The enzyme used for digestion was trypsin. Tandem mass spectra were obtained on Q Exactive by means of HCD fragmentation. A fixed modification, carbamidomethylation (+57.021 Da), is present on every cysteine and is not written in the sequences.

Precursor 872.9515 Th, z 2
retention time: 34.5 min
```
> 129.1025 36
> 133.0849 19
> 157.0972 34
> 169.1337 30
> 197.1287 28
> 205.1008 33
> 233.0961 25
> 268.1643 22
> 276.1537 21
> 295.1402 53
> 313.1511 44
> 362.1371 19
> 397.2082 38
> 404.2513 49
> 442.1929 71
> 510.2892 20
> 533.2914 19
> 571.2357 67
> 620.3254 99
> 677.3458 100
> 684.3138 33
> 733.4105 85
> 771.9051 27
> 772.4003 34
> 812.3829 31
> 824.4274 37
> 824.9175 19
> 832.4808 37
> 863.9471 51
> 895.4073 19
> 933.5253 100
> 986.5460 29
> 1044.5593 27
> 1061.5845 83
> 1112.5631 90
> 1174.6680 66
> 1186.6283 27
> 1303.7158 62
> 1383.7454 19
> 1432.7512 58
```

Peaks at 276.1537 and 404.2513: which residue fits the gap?
gap=128.0976; residue=lysine (K); residue mass=128.0950

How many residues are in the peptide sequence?
15 residues long.

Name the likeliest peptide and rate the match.
PSQEELQTVISEKEK
Match probability: 99%

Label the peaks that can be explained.
129.1025: y1-H2O | 157.0972: a2 | 276.1537: y2 | 295.1402: b3-H2O | 313.1511: b3 | 404.2513: y3 | 442.1929: b4 | 533.2914: y4 | 571.2357: b5 | 620.3254: y5 | 684.3138: b6 | 733.4105: y6 | 771.9051: y13-H2O(2+) | 772.4003: y13-NH3(2+) | 812.3829: b7 | 824.4274: y14(2+) | 832.4808: y7 | 863.9471: prec-H2O(2+) | 895.4073: b8-H2O | 933.5253: y8 | 1044.5593: y9-NH3 | 1061.5845: y9 | 1174.6680: y10 | 1303.7158: y11 | 1432.7512: y12

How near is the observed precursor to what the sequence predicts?
-0.4 ppm, based on a calculated m/z of 872.9518.

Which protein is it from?
Kinectin (Ktn1, Q61595), residues 968 to 982 (not unique: other genes encoding it, 1).

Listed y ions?
y2, y3, y4, y5, y6, y7, y8, y9, y10, y11, y12 and y14.